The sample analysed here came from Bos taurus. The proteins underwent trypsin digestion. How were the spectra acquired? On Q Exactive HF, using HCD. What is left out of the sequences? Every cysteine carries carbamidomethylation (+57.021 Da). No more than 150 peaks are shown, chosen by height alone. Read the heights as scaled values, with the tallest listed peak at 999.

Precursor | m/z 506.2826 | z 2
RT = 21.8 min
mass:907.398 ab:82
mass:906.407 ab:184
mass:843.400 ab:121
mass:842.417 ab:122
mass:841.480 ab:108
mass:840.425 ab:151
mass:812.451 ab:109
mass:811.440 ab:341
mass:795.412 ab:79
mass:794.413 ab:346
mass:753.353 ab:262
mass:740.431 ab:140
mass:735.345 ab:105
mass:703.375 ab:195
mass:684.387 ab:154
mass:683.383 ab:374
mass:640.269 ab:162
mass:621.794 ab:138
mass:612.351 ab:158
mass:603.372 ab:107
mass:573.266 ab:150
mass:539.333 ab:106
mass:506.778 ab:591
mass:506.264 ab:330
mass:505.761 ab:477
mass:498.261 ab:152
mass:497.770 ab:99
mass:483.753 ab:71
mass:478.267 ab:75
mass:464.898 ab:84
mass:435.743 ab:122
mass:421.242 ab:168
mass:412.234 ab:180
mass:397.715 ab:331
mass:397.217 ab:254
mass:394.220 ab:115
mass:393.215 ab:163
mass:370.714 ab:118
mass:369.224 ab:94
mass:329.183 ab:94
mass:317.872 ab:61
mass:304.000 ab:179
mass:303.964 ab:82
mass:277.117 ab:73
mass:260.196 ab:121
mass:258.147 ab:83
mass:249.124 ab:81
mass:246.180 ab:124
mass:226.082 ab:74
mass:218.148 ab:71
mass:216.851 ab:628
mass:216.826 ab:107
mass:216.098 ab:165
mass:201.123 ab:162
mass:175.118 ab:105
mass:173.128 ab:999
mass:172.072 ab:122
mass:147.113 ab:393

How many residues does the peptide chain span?
It contains 9 residues.

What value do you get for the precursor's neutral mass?
1010.551 Da, which is the difference m/z − 1.00728 multiplied by 2.

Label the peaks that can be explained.
147.113 = y1, 412.234 = y3, 612.351 = y5, 683.383 = y6, 811.440 = y7, 201.123 = b2, 329.183 = b3, 258.147 = y2-NH3, 394.220 = y3-H2O, 794.413 = y7-NH3, 397.217 = y7-H2O++, 397.715 = y7-NH3++, 173.128 = a2, 497.770 = p-NH3++, 684.387 = y6 iso1, 795.412 = y7-NH3 iso1

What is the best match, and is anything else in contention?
{"SIQASLHQK": "confident"}
Further peaks fit a co-eluting peptide: GNTHTEILK (2+), giving 172.072 = b2, 260.196 = y2, 603.372 = y5, 640.269 = b6, 740.431 = y6, 753.353 = b7, 841.480 = y7